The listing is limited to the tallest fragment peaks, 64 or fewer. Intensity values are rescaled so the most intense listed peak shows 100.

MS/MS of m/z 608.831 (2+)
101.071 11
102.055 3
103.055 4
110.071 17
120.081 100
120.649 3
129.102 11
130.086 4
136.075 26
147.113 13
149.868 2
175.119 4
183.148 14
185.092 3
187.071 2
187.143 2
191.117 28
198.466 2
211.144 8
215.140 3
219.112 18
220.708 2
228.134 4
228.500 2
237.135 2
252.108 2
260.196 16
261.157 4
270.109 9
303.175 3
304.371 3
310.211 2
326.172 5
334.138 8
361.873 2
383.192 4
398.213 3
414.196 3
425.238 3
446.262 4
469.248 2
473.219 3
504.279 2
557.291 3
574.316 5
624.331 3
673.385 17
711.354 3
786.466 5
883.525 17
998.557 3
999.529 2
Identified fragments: 101.071 [Q immonium]; 120.081 [F immonium]; 129.102 [y1-H2O]; 130.086 [y1-NH3]; 147.113 [y1]; 183.148 [internal-PI-CO]; 187.071 [internal-AD]; 191.117 [a2]; 211.144 [internal-PI]; 219.112 [b2]; 228.134 [internal-VQ]; 260.196 [y2]; 310.211 [internal-PIV]; 326.172 [internal-DPI]; 334.138 [b3]; 414.196 [internal-VQAD]; 425.238 [internal-DPIV]; 446.262 [y4]; 557.291 [y5-NH3]; 574.316 [y5]; 624.331 [internal-PIVQAD]; 673.385 [y6]; 786.466 [y7]; 883.525 [y8]; 998.557 [y9]
Best candidate: FADPIVQADIK (99%)
Chemical formula: C56H89N13O17; Calculated mass: 1215.6499 Da; Order not shown by the fragments: F1-A2, A8-D9

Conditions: The sample under study is from Prorocentrum donghaiense. The sample: material: cells (field phytoplankton); setting: coastal sea, dinoflagellate bloom area; extract: tryptic peptides, high-pH reversed-phase fraction. Digest: trypsin. Run on Q Exactive HF, fragmented with HCD.